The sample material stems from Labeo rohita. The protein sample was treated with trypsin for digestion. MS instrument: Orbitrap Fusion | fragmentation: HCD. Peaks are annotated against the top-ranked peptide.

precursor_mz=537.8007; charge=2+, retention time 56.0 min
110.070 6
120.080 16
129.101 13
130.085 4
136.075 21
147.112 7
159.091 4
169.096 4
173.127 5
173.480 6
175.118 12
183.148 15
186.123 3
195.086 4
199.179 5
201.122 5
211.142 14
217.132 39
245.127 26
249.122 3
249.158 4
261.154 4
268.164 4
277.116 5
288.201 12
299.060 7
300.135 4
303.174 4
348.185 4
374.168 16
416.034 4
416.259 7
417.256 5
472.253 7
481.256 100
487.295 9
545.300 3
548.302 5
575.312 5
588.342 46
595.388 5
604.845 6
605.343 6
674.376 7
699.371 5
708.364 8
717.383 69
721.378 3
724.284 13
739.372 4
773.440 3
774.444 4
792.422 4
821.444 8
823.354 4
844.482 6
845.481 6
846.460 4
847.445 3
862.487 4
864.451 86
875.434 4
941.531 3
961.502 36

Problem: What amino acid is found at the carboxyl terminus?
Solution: Arginine, symbol R.

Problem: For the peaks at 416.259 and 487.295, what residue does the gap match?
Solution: A residue mass of 71.037, that of alanine (A), matches the observed gap of 71.036.

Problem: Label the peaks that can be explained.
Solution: 120.080: imm F, 175.118: y1, 183.148: a2, 211.142: b2, 217.132: int. PF-CO, 245.127: int. PF, 249.122: int. FE-CO, 277.116: int. FE, 303.174: y2, 374.168: int. PFE, 416.259: y3, 472.253: y8-H2O++, 481.256: y8++, 487.295: y4, 588.342: y5, 699.371: y6-H2O, 717.383: y6, 864.451: y7, 961.502: y8

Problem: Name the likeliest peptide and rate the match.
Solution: IPFETAIQR
Certainty: confident

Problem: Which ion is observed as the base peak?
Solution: The ion at m/z 481.256 is y8++, corresponding to the last 8 residues (PFETAIQR), charge 2+.

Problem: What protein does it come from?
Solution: Plectin isoform X1 (ROHU_037084, A0A498M5E1), residues 3323 to 3331 (other genes whose proteins hold it: 1).